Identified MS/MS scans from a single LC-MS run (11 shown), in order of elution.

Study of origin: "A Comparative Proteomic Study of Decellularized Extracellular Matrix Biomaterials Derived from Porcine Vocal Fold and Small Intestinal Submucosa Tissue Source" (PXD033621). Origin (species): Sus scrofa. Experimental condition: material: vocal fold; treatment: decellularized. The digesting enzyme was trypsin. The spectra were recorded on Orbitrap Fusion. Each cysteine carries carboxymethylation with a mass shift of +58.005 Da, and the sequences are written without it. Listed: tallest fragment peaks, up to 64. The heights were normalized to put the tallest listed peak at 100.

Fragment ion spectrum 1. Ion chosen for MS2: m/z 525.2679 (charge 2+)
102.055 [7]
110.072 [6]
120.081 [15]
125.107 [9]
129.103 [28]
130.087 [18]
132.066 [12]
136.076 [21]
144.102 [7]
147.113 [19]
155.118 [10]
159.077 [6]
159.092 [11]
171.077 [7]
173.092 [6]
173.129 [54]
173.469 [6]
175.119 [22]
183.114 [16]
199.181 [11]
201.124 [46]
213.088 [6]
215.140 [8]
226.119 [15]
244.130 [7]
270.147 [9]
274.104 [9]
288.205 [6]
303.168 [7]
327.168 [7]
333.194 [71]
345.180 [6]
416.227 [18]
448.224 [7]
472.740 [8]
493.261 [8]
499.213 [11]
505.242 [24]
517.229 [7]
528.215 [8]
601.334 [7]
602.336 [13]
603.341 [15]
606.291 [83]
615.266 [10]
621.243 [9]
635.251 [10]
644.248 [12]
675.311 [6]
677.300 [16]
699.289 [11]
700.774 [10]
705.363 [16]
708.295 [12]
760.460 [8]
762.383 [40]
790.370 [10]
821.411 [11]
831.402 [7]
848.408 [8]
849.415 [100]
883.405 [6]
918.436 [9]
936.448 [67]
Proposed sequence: LSSGVTGDWK
Probability correct: 0.99
Monoisotopic mass: 1048.5189 Da | Error: +2.2 ppm
Identified fragments:
  147.11 y1
  333.19 y2
  448.22 y3
  505.24 y4
  606.29 y5
  705.36 y6
  762.38 y7
  849.42 y8
  936.45 y9
  201.12 b2
  345.18 b4
  129.10 y1-H2O
  130.09 y1-NH3
  831.40 y8-H2O
  918.44 y9-H2O
  183.11 b2-H2O
  270.15 b3-H2O
  327.17 b4-H2O
  173.13 a2
  159.08 int. TG
  226.12 int. SGV-H2O
  244.13 int. SGV
  274.10 int. TGD
  159.09 imm(W)

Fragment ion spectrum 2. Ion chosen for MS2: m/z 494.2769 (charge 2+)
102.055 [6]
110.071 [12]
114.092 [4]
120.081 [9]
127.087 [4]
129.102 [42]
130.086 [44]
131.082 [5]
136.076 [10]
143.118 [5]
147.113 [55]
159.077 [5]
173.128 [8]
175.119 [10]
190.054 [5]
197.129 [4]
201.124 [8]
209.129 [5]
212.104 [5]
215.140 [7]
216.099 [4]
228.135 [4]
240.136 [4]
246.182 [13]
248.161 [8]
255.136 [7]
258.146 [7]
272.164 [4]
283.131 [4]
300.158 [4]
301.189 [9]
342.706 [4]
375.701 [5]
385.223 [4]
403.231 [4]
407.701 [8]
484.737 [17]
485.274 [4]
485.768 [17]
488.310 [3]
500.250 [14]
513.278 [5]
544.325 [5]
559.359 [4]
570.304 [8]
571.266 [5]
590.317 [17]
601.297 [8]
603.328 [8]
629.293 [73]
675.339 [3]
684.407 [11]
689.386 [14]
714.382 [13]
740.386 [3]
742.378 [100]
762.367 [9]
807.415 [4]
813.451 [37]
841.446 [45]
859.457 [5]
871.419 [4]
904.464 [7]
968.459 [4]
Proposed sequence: EKQNEIVK
Probability correct: 0.85
Monoisotopic mass: 986.5397 Da | Error: -0.4 ppm
Identified fragments:
  147.11 y1
  246.18 y2
  488.31 y4
  258.15 b2
  500.25 b4
  629.29 b5
  742.38 b6
  841.45 b7
  129.10 y1-H2O
  130.09 y1-NH3
  240.14 b2-H2O
  102.06 a1
  601.30 a5
  714.38 a6
  813.45 a7
  485.27 prec-H2O^2
  485.77 prec-NH3^2

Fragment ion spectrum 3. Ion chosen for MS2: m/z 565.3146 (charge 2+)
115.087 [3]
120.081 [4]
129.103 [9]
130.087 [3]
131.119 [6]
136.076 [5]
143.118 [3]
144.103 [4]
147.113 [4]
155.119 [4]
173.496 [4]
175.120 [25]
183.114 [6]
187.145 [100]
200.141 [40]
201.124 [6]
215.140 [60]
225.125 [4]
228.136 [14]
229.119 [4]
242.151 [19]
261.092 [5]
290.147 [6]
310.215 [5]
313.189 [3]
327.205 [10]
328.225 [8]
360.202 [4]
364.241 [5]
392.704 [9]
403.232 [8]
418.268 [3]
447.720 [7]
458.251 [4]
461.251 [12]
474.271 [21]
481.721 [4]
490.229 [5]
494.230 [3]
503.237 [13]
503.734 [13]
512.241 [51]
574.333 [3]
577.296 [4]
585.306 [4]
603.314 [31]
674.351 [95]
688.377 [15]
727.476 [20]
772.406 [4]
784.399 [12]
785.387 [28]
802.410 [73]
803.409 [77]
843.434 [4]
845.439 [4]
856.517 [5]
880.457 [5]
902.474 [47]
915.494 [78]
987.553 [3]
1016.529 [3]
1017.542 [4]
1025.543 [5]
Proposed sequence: TLLQAEALDR
Probability correct: 0.99
Monoisotopic mass: 1128.6139 Da | Error: +0.7 ppm
Identified fragments:
  175.12 y1
  290.15 y2
  403.23 y3
  474.27 y4
  603.31 y5
  674.35 y6
  802.41 y7
  915.49 y8
  458.25 y8^2
  215.14 b2
  328.23 b3
  585.31 y5-H2O
  784.40 y7-H2O
  785.39 y7-NH3
  392.70 y7-H2O^2
  310.22 b3-H2O
  187.15 a2
  201.12 int. LD-CO
  229.12 int. LD
  242.15 int. LQ
  313.19 int. LQA

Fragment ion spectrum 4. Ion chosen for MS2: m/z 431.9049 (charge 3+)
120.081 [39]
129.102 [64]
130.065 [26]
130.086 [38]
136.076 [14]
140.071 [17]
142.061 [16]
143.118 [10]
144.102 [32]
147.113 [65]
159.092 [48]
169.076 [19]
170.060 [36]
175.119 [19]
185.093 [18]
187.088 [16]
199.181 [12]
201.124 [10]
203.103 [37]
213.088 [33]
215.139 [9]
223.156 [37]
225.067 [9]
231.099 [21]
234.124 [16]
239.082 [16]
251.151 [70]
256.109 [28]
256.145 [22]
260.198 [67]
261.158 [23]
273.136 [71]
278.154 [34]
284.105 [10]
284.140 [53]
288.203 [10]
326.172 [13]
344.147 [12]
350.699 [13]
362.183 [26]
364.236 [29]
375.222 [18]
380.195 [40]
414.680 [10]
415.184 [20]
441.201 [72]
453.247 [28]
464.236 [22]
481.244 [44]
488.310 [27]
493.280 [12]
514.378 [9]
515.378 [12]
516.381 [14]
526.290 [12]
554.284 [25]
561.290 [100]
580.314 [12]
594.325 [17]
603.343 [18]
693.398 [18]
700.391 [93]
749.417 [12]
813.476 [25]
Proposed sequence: TELHIPDLDLK
Probability correct: 0.99
Monoisotopic mass: 1292.6976 Da | Error: -3.7 ppm
Identified fragments:
  147.11 y1
  260.20 y2
  375.22 y3
  488.31 y4
  603.34 y5
  700.39 y6
  350.70 y6^2
  813.48 y7
  231.10 b2
  481.24 b4
  594.33 b5
  129.10 y1-H2O
  130.09 y1-NH3
  213.09 b2-H2O
  326.17 b3-H2O
  203.10 a2
  453.25 a4
  344.15 int. DLD
  362.18 int. ELH-H2O
  364.24 int. LHI
  380.20 int. ELH
  441.20 int. PDLD
  493.28 int. ELHI
  554.28 int. PDLDL

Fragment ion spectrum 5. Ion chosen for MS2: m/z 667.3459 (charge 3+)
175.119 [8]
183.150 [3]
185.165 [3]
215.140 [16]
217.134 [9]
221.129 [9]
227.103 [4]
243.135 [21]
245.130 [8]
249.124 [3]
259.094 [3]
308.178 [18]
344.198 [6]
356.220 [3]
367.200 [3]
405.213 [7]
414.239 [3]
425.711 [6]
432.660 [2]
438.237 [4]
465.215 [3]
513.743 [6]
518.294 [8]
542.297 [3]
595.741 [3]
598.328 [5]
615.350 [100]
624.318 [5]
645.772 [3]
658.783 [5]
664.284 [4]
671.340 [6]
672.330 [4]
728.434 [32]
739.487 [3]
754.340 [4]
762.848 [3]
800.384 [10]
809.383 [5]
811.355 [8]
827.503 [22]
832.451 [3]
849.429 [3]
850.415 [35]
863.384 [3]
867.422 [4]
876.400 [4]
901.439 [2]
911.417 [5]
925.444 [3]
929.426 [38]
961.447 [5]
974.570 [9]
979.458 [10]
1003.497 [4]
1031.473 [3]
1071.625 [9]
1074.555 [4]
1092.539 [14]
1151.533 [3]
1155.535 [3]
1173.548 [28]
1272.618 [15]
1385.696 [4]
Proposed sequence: KGEVQEEEPFVLPLTER
Probability correct: 0.99
Monoisotopic mass: 1999.0262 Da | Error: -5.2 ppm
Identified fragments:
  175.12 y1
  405.21 y3
  518.29 y4
  615.35 y5
  308.18 y5^2
  728.43 y6
  827.50 y7
  974.57 y8
  1071.63 y9
  414.24 b4
  542.30 b5
  671.34 b6
  800.38 b7
  929.43 b8
  465.22 b8^2
  513.74 b9^2
  1173.55 b10
  1272.62 b11
  1385.70 b12
  598.33 y5-NH3
  911.42 b8-H2O
  1155.54 b10-H2O
  215.14 int. LT
  217.13 int. PF-CO
  227.10 int. EP
  245.13 int. PF
  259.09 int. EE
  344.20 int. PFV
Likely also present: LEIEPEWAYGK (2+), giving b2 243.14, b3 356.22, y3 367.20, y4 438.24, y5 624.32, y7 850.42, y8 979.46, y9 1092.54

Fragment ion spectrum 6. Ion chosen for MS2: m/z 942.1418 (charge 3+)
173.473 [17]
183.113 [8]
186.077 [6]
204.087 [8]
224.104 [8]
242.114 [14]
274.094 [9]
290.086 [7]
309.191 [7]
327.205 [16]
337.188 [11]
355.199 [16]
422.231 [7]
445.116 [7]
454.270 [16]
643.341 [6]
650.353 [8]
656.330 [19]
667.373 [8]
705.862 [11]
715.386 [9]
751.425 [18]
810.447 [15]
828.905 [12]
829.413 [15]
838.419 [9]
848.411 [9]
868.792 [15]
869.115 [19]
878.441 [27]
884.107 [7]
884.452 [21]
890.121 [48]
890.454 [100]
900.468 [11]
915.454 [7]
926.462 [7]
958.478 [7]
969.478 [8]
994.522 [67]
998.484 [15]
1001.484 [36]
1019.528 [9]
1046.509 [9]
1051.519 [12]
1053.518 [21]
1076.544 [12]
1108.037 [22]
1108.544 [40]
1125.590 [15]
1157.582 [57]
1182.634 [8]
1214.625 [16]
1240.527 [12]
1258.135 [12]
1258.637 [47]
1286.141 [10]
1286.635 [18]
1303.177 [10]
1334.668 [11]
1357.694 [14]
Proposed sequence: GVPGSIVNVSSM(+15.99)VSHVTYPGLAAYSSTK
Probability correct: 0.90
Monoisotopic mass: 2823.4113 Da | Error: -2.7 ppm
Identified fragments:
  656.33 y6
  994.52 y10
  1157.58 y11
  1258.64 y12
  1357.69 y13
  1001.48 y19^2
  1108.04 y21^2
  1286.14 y25^2
  1334.67 y26^2
  890.12 y26^3
  969.48 y19-CH4SO^2
  1076.54 b22-NH3^2
  224.10 int. PGS-H2O
  242.11 int. PGS
  327.21 int. IVN
  355.20 int. PGSI
  890.45 y26^3+i
  1108.54 y21^2+i
  1286.64 y25^2+i

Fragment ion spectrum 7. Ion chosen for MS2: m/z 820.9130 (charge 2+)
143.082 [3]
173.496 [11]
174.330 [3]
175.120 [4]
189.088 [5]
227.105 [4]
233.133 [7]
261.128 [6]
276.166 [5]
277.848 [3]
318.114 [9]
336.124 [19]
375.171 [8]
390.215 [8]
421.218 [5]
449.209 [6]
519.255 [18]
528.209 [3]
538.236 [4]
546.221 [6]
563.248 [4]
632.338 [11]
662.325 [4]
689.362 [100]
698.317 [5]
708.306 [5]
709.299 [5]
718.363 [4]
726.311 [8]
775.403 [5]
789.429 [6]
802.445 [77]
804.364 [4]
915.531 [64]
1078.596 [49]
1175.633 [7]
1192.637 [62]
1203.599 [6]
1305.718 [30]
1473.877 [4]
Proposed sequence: STM(+15.99)INYLLGLENTR
Probability correct: 0.90
Monoisotopic mass: 1639.8240 Da | Error: -7.6 ppm
Identified fragments:
  175.12 y1
  276.17 y2
  390.22 y3
  519.26 y4
  632.34 y5
  689.36 y6
  802.45 y7
  915.53 y8
  1078.60 y9
  1192.64 y10
  1305.72 y11
  189.09 b2
  336.12 b3
  449.21 b4
  563.25 b5
  726.31 b6
  718.36 y12-NH3^2
  318.11 b3-H2O
  546.22 b5-NH3
  708.31 b6-H2O
  775.40 b7-CH4SO
  698.32 a6
  233.13 int. M(+15.99)I-CO
  261.13 int. M(+15.99)I
  375.17 int. M(+15.99)IN
  538.24 int. M(+15.99)INY

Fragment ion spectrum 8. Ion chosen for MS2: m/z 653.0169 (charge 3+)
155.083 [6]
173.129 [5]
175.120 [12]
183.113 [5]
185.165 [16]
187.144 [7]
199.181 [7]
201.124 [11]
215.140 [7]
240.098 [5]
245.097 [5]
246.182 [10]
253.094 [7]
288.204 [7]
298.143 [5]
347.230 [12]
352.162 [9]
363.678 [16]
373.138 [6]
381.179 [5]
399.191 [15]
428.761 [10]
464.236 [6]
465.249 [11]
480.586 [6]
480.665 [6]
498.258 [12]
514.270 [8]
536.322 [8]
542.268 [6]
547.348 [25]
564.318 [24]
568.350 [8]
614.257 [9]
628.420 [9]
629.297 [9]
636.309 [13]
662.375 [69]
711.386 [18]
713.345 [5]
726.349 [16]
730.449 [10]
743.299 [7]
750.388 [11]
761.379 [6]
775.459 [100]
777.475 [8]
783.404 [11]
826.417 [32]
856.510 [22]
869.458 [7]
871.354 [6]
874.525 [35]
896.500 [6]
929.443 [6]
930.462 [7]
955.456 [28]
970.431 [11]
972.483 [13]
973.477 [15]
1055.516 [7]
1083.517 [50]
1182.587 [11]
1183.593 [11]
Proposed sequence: LVDHVFDEQVIDSLTVK
Probability correct: 0.99
Monoisotopic mass: 1956.0204 Da | Error: +4.3 ppm
Identified fragments:
  246.18 y2
  347.23 y3
  547.35 y5
  662.38 y6
  775.46 y7
  874.53 y8
  465.25 b4
  564.32 b5
  711.39 b6
  826.42 b7
  955.46 b8
  1083.52 b9
  1182.59 b10
  856.51 y8-H2O
  428.76 y8-H2O^2
  185.17 a2
  536.32 a5
  1055.52 a9
  173.13 int. SL-CO
  183.11 int. SL-H2O
  187.14 int. LT-CO
  201.12 int. SL
  215.14 int. LT
  253.09 int. DH
  352.16 int. VDH
  373.14 int. DEQ
  1183.59 b10+i

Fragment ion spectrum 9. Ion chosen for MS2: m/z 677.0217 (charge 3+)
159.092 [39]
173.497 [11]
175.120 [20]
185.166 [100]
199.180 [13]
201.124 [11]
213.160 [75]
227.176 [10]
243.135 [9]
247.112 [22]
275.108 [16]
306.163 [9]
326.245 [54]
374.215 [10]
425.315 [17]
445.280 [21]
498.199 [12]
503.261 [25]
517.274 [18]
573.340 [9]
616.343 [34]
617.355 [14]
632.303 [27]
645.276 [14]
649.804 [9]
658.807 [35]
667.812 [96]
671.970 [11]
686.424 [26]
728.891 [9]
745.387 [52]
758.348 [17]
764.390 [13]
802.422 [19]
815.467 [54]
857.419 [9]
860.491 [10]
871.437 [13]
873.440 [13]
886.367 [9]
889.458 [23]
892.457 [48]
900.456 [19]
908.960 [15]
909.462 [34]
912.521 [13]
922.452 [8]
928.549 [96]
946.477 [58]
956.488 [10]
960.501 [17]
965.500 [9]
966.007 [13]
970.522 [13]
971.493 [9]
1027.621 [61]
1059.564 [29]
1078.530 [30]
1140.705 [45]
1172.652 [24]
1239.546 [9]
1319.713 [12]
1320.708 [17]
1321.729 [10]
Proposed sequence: VLASDSHFLLGSWLEQAR
Probability correct: 0.99
Monoisotopic mass: 2028.0429 Da | Error: +0.2 ppm
Identified fragments:
  175.12 y1
  374.22 y3
  503.26 y4
  616.34 y5
  802.42 y6
  889.46 y7
  946.48 y8
  1059.56 y9
  1172.65 y10
  1319.71 y11
  728.89 y12^2
  873.44 y15^2
  908.96 y16^2
  965.50 y17^2
  213.16 b2
  857.42 b8
  892.46 b16^2
  871.44 y7-H2O
  956.49 y17-H2O^2
  185.17 a2
  159.09 imm(W)
  966.01 y17^2+i
  1320.71 y11+i
Likely also present: VLLVLELQGLQK (2+), giving b3 326.25, b4 425.32, y4 445.28, y5 573.34, y6 686.42, y7 815.47, y8 928.55, y9 1027.62, y10 1140.71

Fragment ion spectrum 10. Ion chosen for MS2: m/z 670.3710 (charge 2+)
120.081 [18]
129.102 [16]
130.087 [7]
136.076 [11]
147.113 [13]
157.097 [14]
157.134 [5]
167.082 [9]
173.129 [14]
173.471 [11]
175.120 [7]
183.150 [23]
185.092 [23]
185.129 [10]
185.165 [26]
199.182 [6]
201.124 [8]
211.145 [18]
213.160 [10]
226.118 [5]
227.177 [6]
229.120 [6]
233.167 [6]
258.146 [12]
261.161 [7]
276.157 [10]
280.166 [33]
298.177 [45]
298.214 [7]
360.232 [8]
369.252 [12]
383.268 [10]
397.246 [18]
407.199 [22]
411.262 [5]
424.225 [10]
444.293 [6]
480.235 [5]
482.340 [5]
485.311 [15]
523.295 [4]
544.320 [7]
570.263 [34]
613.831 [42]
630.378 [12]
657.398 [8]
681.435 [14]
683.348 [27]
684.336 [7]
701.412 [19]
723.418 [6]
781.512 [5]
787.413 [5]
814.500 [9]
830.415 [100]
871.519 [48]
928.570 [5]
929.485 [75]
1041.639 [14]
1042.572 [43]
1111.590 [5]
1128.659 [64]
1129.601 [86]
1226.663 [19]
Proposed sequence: LPSLVFLYMEK
Probability correct: 0.99
Monoisotopic mass: 1338.7257 Da | Error: +1.3 ppm
Identified fragments:
  147.11 y1
  276.16 y2
  407.20 y3
  570.26 y4
  683.35 y5
  830.42 y6
  929.49 y7
  1042.57 y8
  1129.60 y9
  1226.66 y10
  613.83 y10^2
  211.15 b2
  298.18 b3
  411.26 b4
  657.40 b6
  129.10 y1-H2O
  130.09 y1-NH3
  258.15 y2-H2O
  1111.59 y9-H2O
  280.17 b3-H2O
  183.15 a2
  383.27 a4
  157.10 int. PS-CO
  167.08 int. PS-H2O
  173.13 int. SL-CO
  185.09 int. PS
  185.17 int. LV-CO
  201.12 int. SL
  213.16 int. LV
  233.17 int. FL-CO
  261.16 int. FL
  360.23 int. LVF
  397.25 int. PSLV
  424.23 int. FLY
  523.30 int. VFLY
  120.08 imm(F)
  136.08 imm(Y)

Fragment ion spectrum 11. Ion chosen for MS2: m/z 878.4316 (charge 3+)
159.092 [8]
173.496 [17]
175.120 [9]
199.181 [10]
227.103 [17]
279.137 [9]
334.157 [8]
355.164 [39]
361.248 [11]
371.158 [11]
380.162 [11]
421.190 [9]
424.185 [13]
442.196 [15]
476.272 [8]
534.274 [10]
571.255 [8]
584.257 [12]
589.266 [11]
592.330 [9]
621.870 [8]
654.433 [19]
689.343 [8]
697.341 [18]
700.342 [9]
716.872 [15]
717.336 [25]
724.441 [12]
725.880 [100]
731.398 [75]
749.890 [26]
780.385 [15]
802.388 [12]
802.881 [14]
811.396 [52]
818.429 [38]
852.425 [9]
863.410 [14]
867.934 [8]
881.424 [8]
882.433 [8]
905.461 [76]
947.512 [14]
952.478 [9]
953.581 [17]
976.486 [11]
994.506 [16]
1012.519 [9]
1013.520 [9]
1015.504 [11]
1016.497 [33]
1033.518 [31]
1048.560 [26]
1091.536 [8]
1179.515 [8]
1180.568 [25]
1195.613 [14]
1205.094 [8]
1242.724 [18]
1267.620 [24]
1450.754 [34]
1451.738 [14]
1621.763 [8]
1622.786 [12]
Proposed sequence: YSFWLTTIPEQSFQSSPSADTLK
Probability correct: 0.99
Monoisotopic mass: 2632.2697 Da | Error: +1.2 ppm
Identified fragments:
  361.25 y3
  476.27 y4
  731.40 y7
  818.43 y8
  905.46 y9
  1033.52 y10
  1267.62 y12
  1621.76 y15
  811.40 y15^2
  867.93 y16^2
  584.26 b4
  697.34 b5
  1012.52 b8
  1015.50 y10-H2O
  1016.50 y10-NH3
  689.34 y13-H2O^2
  802.39 y15-H2O^2
  802.88 y15-NH3^2
  380.16 b3-H2O
  780.39 b6-H2O
  881.42 b7-H2O
  994.51 b8-H2O
  227.10 int. PE
  334.16 int. FW
  355.16 int. PEQ
  371.16 int. PSAD
  421.19 int. SFW
  442.20 int. PEQS
  534.27 int. SFWL
  589.27 int. PEQSF
  159.09 imm(W)
  882.43 b7-H2O+i
  1013.52 b8+i